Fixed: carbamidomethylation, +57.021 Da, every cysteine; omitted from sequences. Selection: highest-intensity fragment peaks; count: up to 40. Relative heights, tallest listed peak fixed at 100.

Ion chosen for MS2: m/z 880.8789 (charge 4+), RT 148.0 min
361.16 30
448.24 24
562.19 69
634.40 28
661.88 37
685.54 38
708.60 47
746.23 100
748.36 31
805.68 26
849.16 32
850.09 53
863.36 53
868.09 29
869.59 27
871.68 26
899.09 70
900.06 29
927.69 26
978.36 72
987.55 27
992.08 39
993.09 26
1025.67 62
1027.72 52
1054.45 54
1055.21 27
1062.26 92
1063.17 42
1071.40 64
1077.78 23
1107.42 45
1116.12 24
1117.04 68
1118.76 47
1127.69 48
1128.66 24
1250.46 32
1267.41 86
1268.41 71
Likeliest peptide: THTN(+0.98)ISESHPN(+0.98)ATFSAVGEASICEDDWNSGER, 0.95
Chemical formula: C145H214N42O59S
Mass error: +3.1 ppm
Bond coverage: 14 of 31
Protein: Immunoglobulin heavy constant mu (IGHM, P01871)
Protein positions: 269-300
Order not fixed by the main ion series: T1-A16, G30-R32
Assigned peaks:
361.16	y3
448.24	y4
562.19	y5
748.36	y6
863.36	y7
978.36	y8
1107.42	y9
1267.41	y10
634.40	y10^2+
849.16	b16^2+
899.09	b17^2+
927.69	b18^2+
992.08	b19^2+
661.88	b19^3+
1027.72	b20^2+
685.54	b20^3+
1071.40	b21^2+
1127.69	b22^2+
805.68	b23^3+
1268.41	y10 isotope

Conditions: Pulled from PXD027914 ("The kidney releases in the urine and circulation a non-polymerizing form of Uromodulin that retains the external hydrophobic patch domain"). The sample was taken from Homo sapiens. Protease: trypsin. Fragmentation by CID. Fragment masses are of low resolution, good to about 0.5 m/z.